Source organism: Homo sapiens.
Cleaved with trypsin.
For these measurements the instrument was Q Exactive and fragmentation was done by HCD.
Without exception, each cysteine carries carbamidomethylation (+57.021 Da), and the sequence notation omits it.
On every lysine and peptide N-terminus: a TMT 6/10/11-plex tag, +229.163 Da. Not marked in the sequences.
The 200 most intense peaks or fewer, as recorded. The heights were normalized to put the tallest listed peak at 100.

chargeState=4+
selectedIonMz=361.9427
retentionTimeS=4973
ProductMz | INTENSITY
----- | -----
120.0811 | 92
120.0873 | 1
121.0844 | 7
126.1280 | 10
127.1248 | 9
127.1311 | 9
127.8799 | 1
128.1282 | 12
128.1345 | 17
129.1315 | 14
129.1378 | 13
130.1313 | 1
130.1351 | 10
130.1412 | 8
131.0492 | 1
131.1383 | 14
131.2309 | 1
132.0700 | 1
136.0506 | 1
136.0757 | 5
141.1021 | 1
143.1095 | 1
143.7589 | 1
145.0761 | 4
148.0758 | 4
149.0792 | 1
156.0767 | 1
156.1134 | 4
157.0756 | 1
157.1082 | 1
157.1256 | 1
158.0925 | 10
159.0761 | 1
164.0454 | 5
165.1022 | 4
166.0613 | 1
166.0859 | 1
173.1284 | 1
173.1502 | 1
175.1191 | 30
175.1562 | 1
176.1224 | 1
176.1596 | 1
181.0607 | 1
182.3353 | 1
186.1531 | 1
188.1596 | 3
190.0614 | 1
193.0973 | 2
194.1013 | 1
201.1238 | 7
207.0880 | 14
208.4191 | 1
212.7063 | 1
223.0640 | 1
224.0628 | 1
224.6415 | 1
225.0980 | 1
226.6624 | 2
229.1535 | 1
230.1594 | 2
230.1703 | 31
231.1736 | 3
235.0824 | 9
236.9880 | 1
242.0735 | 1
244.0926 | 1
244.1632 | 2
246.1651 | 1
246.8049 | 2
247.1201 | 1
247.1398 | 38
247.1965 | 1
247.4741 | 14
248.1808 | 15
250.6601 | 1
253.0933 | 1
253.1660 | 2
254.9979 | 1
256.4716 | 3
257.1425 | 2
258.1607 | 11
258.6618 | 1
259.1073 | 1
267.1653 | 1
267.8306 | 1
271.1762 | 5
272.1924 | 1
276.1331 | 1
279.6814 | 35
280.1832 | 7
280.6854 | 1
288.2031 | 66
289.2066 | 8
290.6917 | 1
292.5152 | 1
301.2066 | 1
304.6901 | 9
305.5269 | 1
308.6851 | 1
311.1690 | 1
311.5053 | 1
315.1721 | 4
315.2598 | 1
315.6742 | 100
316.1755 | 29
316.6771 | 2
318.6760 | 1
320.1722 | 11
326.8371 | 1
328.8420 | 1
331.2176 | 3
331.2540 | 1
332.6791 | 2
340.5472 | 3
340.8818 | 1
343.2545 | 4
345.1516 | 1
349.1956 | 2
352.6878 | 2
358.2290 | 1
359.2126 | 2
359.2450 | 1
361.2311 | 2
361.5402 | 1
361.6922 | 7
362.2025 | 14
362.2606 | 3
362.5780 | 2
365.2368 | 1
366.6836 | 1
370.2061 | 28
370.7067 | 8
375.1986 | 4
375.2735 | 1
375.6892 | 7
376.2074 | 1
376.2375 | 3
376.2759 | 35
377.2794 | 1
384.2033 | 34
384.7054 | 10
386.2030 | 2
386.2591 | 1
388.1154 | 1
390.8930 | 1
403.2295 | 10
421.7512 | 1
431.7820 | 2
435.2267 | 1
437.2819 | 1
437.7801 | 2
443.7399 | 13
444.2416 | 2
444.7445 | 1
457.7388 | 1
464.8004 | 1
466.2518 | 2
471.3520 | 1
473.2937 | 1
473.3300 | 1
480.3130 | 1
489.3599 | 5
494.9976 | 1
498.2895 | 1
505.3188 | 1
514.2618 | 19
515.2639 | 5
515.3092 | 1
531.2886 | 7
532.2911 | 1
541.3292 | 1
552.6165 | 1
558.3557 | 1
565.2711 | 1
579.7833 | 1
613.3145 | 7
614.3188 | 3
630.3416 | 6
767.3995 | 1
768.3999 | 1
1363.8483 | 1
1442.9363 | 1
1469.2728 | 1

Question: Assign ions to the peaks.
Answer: imm(F) at 120.0811; imm(F) 13C at 121.0844; reporter at 126.1280; reporter at 127.1248; reporter at 127.1311; reporter at 128.1282; reporter at 128.1345; reporter at 129.1315; reporter at 129.1378; reporter at 130.1313; reporter at 130.1351; reporter at 130.1412; reporter at 131.1383; y1-H2O at 157.1082; y1-NH3 at 158.0925; y1 at 175.1191; y1 13C at 176.1224; internal DH-CO at 225.0980; tag ion at 230.1703; tag ion 13C at 231.1736; internal QD at 244.0926; internal DH at 253.0933; b4³⁺ at 256.4716; y4-H2O²⁺ at 257.1425; b2²⁺ at 258.1607; b2²⁺ 13C at 258.6618; y2-NH3 at 271.1762; internal FQ at 276.1331; y2 at 288.2031; y2 13C at 289.2066; b3²⁺ at 315.6742; b3²⁺ 13C at 316.1755; b3²⁺ 13C2 at 316.6771; a1 at 331.2176; b1 at 359.2126; b4-H2O²⁺ at 375.1986; b4-NH3²⁺ at 375.6892; b4²⁺ at 384.2033; b4²⁺ 13C at 384.7054; y3-NH3 at 386.2030; y3 at 403.2295; b5²⁺ at 457.7388; b2-NH3 at 498.2895; y4-NH3 at 514.2618; y4-NH3 13C at 515.2639; b2 at 515.3092; y4 at 531.2886; y4 13C at 532.2911; b3-NH3 at 613.3145; b3-NH3 13C at 614.3188; b3 at 630.3416; b4 at 767.3995; b4 13C at 768.3999

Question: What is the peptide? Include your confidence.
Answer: {"ERDHFQDLR": "99%"}